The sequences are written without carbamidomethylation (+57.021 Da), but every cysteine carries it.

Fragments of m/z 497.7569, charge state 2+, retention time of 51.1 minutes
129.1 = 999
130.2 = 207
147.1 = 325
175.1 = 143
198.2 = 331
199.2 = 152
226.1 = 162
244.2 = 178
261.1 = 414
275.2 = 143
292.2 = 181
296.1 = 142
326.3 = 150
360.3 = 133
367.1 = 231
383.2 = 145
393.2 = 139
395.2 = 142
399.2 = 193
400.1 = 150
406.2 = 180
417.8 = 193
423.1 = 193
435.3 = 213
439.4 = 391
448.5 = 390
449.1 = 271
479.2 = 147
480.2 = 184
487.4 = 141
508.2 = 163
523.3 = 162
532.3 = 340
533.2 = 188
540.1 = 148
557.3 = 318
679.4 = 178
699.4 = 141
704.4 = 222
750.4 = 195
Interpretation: KS[Phospho]PDLINK
Estimated confidence: firm, 99%
Modified residues: phosphorylation on S2
Elemental formula: C40H72N11O16P
Monoisotopic mass: 993.4896 Da
Precursor error: +9.7 ppm
Protein's organism: Saccharomyces cerevisiae
Stretches of unproven order: K1-S2
Peak annotations:
129.1 = 999 = y1-H2O
130.2 = 207 = ?
147.1 = 325 = y1
175.1 = 143 = ?
198.2 = 331 = b2-H3PO4
199.2 = 152 = ?
226.1 = 162 = ?
244.2 = 178 = y2-NH3 or y4++
261.1 = 414 = y2
275.2 = 143 = ?
292.2 = 181 = ?
296.1 = 142 = b2
326.3 = 150 = ?
360.3 = 133 = ?
367.1 = 231 = ?
383.2 = 145 = ?
393.2 = 139 = b3
395.2 = 142 = ?
399.2 = 193 = ?
400.1 = 150 = ?
406.2 = 180 = ?
417.8 = 193 = ?
423.1 = 193 = ?
435.3 = 213 = ?
439.4 = 391 = ?
448.5 = 390 = prec-H3PO4++
449.1 = 271 = ?
479.2 = 147 = ?
480.2 = 184 = ?
487.4 = 141 = y4
508.2 = 163 = b4
523.3 = 162 = b5-H3PO4
532.3 = 340 = ?
533.2 = 188 = ?
540.1 = 148 = ?
557.3 = 318 = ?
679.4 = 178 = ?
699.4 = 141 = y6
704.4 = 222 = ?
750.4 = 195 = b7-H3PO4

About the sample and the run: Organism of origin: Saccharomyces cerevisiae. The study examines how the TORC1 regulators Ait1, Gcn2 and SEAC/GATOR tune TORC1 signalling in budding yeast as cells shift from glutamine to proline medium and then to complete nitrogen starvation. Phosphoproteomics, with total protein measured from the enrichment flow-through, is compared across mutant strains and nitrogen conditions. The protein sample was treated with trypsin for digestion. Mass spectrometer used: Orbitrap Fusion Lumos. Fragment masses are of low resolution, good to about 0.5 m/z.